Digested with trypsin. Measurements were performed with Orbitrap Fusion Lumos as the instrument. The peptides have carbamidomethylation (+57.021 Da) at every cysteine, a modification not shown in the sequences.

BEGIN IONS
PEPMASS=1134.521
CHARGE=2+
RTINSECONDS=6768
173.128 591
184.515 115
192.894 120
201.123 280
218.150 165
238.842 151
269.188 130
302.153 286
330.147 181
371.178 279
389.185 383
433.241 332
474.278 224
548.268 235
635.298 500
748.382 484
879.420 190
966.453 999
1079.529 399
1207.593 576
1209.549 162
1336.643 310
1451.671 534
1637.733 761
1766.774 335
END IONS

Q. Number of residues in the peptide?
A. It contains 22 residues.

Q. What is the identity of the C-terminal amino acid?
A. Lysine, symbol K.

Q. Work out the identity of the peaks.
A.
173.128,a2
201.123,b2
218.150,y2
302.153,internal IMG
371.178,b4-18
389.185,b4
433.241,y4
548.268,y5
635.298,y6
748.382,y7
879.420,y8
966.453,y9
1079.529,y10
1207.593,y12
1336.643,y13
1451.671,y14
1637.733,y16
1766.774,y17

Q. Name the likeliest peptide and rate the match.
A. SIMGLEGEDEGAISMLSDNTAK (0.99)